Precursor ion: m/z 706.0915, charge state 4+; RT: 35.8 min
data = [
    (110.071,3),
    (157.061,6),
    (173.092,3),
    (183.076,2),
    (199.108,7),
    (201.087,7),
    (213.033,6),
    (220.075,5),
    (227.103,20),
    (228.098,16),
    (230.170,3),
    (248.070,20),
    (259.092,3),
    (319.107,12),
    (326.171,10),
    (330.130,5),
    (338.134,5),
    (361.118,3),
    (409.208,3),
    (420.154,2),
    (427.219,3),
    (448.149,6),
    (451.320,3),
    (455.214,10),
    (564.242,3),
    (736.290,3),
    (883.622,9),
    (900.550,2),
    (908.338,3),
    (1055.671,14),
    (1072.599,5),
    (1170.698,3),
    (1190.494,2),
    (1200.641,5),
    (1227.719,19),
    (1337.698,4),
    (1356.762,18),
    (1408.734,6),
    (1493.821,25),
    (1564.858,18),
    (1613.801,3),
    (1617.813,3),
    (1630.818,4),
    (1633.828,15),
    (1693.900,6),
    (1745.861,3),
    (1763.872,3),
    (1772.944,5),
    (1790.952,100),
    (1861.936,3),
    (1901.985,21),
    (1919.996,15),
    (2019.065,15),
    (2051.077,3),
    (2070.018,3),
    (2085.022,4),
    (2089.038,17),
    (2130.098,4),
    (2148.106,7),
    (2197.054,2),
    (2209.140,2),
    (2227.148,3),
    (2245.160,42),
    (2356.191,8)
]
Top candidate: SC(cam)AEEPEVEPEAHEGDGDK(tmtpro)K(tmtpro)
Conf.: 99%
Calculated mass: 2820.3369 Da
Precursor error: -0.0 ppm
Explained intensity: 77%
Backbone bonds with an ion: 17 of 19
Source protein: Hepatoma-derived growth factor (Hdgf, Q8VHK7)
Protein positions: 107-126
Labelled peaks: 110.07 is imm H, 173.09 is AE-CO internal, 183.08 is AE-H2O internal, 199.11 is EP-CO internal, 201.09 is AE internal, 220.08 is a2, 227.10 is EP internal, 248.07 is b2, 259.09 is EE internal, 319.11 is b3, 326.17 is PEV internal, 330.13 is AEE internal, 361.12 is C(cam)AE internal, 420.15 is a4, 448.15 is b4, 451.32 is y1, 455.21 is EPEV internal, 564.24 is PEAHE internal, 883.62 is y2, 1055.67 is y4, 1170.70 is y5, 1227.72 is y6, 1356.76 is y7, 1493.82 is y8, 1564.86 is y9, 1693.90 is y10, 1772.94 is y11-H2O, 1790.95 is y11, 1901.99 is y12-H2O, 1920.00 is y12, 2019.07 is y13, 2130.10 is y14-H2O, 2148.11 is y14, 2227.15 is y15-H2O, 2245.16 is y15, 2356.19 is y16-H2O

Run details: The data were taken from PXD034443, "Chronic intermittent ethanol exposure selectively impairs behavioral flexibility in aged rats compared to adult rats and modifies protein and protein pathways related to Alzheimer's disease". The sample comes from Rattus norvegicus. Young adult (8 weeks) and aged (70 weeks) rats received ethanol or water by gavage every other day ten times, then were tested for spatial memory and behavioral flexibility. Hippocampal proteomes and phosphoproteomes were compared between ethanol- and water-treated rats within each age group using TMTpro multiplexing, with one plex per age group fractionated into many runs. Sample details: material: hippocampus; time: young adult (8 weeks old at start); tmt mix: ethanol gavage and water gavage rats; fraction: 2. The protein sample was treated with trypsin for digestion. The data come from Q Exactive HF.